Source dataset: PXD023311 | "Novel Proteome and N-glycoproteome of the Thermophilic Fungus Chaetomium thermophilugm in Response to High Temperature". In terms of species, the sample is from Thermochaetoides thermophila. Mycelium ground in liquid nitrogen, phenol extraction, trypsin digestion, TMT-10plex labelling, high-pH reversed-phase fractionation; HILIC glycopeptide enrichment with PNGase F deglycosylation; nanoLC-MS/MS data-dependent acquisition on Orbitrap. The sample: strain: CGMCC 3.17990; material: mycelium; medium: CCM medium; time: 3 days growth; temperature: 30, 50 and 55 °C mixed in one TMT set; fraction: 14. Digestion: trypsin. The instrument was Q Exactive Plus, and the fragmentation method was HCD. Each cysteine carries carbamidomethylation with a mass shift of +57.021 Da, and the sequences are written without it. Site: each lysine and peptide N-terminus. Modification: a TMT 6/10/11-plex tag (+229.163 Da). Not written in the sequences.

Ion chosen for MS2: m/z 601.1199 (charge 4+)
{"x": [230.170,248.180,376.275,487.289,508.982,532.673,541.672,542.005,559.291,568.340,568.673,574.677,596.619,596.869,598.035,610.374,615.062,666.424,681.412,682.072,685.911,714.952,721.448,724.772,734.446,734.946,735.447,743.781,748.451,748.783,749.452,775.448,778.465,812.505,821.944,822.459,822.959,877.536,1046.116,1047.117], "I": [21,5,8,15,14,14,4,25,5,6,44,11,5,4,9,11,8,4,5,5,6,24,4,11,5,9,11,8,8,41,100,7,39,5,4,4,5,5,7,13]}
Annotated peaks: 376.275 y1; 610.374 y3; 681.412 y4; 778.465 y5; 877.536 y6; 666.424 y8(2+); 714.952 y9(2+); 615.062 y11(3+); 559.291 b3; 487.289 b5(2+); 508.982 b8(3+); 812.505 b9(2+); 542.005 b9(3+); 598.035 b11(3+); 596.619 precursor-H2O(4+); 596.869 precursor-NH3(4+); 230.170 intact tag
Best hit: AEEGKPPKVPASFK
Probability correct: 99%
Formula: C100[13C]16H189N21[15N]4O28
Monoisotopic mass: 2400.4552 Da
Mass error: -2.0 ppm
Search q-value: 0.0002
Neutral mass: 2400.450 Da